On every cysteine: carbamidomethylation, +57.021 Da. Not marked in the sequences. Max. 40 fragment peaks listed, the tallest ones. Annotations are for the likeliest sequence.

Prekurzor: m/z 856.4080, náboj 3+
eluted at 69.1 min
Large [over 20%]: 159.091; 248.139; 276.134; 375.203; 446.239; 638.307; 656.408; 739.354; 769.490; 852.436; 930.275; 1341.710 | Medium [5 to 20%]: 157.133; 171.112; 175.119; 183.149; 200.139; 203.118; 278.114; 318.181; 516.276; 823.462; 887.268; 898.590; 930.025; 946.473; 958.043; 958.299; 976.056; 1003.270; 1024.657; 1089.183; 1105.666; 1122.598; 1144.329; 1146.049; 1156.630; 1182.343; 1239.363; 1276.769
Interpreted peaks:
175.119  y1
278.114  b2
638.307  y5
739.354  y6
852.436  y7
Assignment: YNEELSKVFMSCNLITGMFQR
Confidence: fairly confident
Other possibilities: none
PTMs: only the fixed ones
Monoisotopic mass: 2566.2018 Da
Precursor mass error: +0.1 ppm
Bonds covered: 5 of 20
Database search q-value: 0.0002
From protein: Elongation factor 1-gamma (eEF1gamma, Q9NJH0)
Protein positions: 323-343
Organism: Drosophila melanogaster
Stretches of unproven order: Y1-N2, E3-L14, G17-Q20

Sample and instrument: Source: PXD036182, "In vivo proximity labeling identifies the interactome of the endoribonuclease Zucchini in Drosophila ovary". The sample was taken from Drosophila melanogaster. Peptides were generated by digestion with trypsin. Measured on Orbitrap Eclipse (HCD).